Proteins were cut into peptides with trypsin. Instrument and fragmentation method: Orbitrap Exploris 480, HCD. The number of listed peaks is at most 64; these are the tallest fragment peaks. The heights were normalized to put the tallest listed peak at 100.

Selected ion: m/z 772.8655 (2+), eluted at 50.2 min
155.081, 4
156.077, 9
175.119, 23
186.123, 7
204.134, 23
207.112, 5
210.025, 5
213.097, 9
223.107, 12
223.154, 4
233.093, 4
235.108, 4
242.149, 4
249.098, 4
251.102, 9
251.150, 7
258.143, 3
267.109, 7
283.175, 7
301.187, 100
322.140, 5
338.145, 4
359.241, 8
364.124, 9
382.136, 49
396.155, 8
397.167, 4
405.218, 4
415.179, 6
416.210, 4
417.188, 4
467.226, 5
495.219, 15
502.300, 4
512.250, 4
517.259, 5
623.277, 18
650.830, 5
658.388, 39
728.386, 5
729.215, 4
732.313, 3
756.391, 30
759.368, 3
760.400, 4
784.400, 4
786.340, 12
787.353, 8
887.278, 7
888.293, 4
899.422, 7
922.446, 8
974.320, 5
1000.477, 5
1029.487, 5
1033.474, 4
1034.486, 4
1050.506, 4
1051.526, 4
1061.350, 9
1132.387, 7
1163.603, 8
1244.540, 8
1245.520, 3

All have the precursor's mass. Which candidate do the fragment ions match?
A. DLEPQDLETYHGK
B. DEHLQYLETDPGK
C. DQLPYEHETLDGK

Answer: B
The b and y ions that match come to 1 for A, 14 for B and 1 for C.

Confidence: 99%
Assignments: 155.081 [int PG], 186.123 [y(2)-H2O], 204.134 [y(2)], 223.154 [int HL-CO], 242.149 [int LQ], 249.098 [int EH-H2O], 251.150 [int HL], 267.109 [int EH], 283.175 [y(3)-H2O], 301.187 [y(3)], 364.124 [b(3)-H2O], 382.136 [b(3)], 416.210 [y(4)], 467.226 [a(4)], 495.219 [b(4)], 517.259 [y(5)], 623.277 [b(5)], 650.830 [y(11)++], 786.340 [b(6)], 899.422 [b(7)], 922.446 [y(8)], 1033.474 [y(9)-NH3], 1034.486 [y(9)-NH3 isotope], 1050.506 [y(9)], 1163.603 [y(10)], 1244.540 [b(10)]